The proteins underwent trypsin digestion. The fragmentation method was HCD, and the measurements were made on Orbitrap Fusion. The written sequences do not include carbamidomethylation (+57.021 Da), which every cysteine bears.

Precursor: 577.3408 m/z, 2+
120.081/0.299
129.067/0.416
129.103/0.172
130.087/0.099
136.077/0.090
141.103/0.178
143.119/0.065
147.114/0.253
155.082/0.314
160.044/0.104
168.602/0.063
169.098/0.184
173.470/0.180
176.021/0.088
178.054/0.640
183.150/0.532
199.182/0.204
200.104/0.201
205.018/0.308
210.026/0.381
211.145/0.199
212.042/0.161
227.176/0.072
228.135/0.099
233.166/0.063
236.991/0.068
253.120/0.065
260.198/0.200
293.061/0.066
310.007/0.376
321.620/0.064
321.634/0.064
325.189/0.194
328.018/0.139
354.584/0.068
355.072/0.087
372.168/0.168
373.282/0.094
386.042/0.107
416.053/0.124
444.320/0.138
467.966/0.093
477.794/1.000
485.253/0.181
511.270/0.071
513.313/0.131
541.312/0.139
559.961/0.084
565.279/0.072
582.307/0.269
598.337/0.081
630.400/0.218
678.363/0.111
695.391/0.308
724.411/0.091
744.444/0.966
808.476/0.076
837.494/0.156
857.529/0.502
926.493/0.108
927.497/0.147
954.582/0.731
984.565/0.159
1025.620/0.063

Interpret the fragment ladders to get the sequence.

At charge 2+, a precursor m/z of 577.3408 gives a neutral mass of 1152.667 Da.

The y ions, taken from the C-terminus, build up from water plus a proton (19.018):
y1 147.114: +128.096 = K
y2 260.198: +113.084 = L/I
y3 373.282: +113.084 = L/I
y4 444.320: +71.038 = A
y5 630.400: +186.080 = W
y6 744.444: +114.044 = N
y7 857.529: +113.085 = L/I
y8 954.582: +97.053 = P
y9 1025.620: +71.038 = A
Last y -> MH+ (whole peptide): 128.05 = a gap that could be Q, or A + G

The b series is read from the N-terminus and starts from a proton (1.007):
b? 129.067: +128.060 = a gap that could be Q, or A + G
b? 200.104: +71.037 = A

So far the sequence reads <gap 128.060>APLNWALLK, with masses in place of the unread parts. Mass does not tell L from I, so L stands for either.

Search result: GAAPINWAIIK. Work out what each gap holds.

Gap 128.060 -> GA (128.059)
The whole peptide comes to 1152.666 Da, against 1152.667 measured.

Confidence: 0.99
Assigned peaks: [(129.067, "b2"), (129.103, "y1-H2O"), (130.087, "y1-NH3"), (147.114, "y1"), (200.104, "b3"), (260.198, "y2"), (325.189, "internal PIN"), (372.168, "internal NWA"), (373.282, "y3"), (444.320, "y4"), (477.794, "y8++"), (485.253, "internal INWA"), (511.270, "internal PINW"), (513.313, "y9++"), (582.307, "internal PINWA"), (630.400, "y5"), (695.391, "internal PINWAI"), (744.444, "y6"), (857.529, "y7"), (954.582, "y8"), (1025.620, "y9")]